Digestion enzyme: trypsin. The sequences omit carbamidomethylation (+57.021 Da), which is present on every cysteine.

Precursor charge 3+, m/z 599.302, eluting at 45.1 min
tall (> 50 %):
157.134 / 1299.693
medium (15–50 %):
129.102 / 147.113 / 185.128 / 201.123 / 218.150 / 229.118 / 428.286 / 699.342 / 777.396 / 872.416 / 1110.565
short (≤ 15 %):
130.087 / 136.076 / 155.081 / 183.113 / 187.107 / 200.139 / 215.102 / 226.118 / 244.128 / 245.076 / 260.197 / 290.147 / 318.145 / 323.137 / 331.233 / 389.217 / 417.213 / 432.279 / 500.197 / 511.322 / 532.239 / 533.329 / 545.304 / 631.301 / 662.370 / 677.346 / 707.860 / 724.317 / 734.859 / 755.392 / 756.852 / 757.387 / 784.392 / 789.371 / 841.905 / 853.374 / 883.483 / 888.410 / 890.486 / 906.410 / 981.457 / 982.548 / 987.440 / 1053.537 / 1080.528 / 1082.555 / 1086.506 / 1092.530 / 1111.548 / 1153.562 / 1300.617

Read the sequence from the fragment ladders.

The precursor at m/z 599.302 with charge 3+ has a neutral mass of 1794.884 Da.

The y ladder begins at 19.018 (water plus a proton) and is read from the C-terminus:
y1 147.113: +128.095 = K
y2 260.197: +113.084 = L/I
y3 331.233: +71.036 = A
y4 432.279: +101.046 = T
y5 533.329: +101.050 = T
y6 662.370: +129.041 = E
y7 777.396: +115.026 = D
y8 890.486: +113.090 = L/I
y9 1053.537: +163.051 = Y
y10 1110.565: +57.028 = G
From the end of the y ladder to the whole peptide (MH+): 685.33 = an unassigned stretch

Start at 1.007 (a proton) and follow the b series from the N-terminus:
b2 229.118: +228.111 = a gap, perhaps D + L/I, or E + V, or M + P
b(n) 906.410: +677.292 = an unassigned stretch

Across the two ladders, b 229.118 to the complement of y 1110.565: 457.22 = an unassigned stretch

Reading, N- to C-terminus: <gap 228.111><gap 457.22>GYLDETTALK (unresolved stretches are given as masses). Any L could be I.

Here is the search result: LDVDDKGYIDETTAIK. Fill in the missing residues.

LD weighs 228.111, for the gap of 228.111.
VDDK weighs 457.217, for the gap of 457.22.
Peptide mass: 1794.889 Da (calculated).

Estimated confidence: very high
Fragment assignments:
- y1, 147.113
- y2, 260.197
- y3, 331.233
- y4, 432.279
- y5, 533.329
- y6, 662.370
- y7, 777.396
- y8, 890.486
- y9, 1053.537
- y10, 1110.565
- y12++, 677.346
- y13++, 734.859
- y14++, 784.392
- y15++, 841.905
- b2, 229.118
- b8, 906.410
- y1-H2O, 129.102
- y1-NH3, 130.087
- b8-H2O, 888.410
- a2, 201.123
- immonium Y, 136.076